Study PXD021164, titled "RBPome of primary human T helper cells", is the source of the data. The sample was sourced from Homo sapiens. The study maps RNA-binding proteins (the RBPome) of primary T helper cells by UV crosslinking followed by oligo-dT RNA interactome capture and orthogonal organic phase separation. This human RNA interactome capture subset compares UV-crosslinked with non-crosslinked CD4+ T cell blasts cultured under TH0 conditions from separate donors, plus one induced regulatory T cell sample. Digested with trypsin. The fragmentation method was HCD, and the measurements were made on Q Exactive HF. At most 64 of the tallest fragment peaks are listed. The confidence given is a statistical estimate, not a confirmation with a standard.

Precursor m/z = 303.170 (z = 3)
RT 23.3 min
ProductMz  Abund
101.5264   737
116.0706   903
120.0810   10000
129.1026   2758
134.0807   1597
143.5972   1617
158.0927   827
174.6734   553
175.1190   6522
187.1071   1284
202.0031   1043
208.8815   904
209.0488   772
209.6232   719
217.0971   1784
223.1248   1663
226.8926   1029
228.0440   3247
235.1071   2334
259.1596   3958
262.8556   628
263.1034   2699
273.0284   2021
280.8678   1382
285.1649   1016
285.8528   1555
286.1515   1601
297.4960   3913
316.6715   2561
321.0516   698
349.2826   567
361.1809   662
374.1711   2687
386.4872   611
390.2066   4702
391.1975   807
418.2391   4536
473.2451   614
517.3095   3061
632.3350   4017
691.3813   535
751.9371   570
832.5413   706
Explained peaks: 120.0810 imm. F | 143.5972 y2-17(2+) | 158.0927 y1-17 | 175.1190 y1 | 209.6232 y3(2+) | 235.1071 internal-FD-28 | 259.1596 y4(2+) | 263.1034 internal-FD | 297.4960 precursor-17(3+) | 316.6715 y5(2+) | 374.1711 b3-17 | 390.2066 y6(2+) | 391.1975 b3 | 418.2391 y3 | 473.2451 b4-17 | 517.3095 y4 | 632.3350 y5
Possible sequences:
  KFDVDKR: almost certain
Mods: none
Theoretical neutral mass: 906.4923 Da
Intensity explained: 64%
Backbone bonds with an ion: 5 of 6
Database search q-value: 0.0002
Protein match: Trinucleotide repeat-containing gene 6B protein (TNRC6B, Q9UPQ9)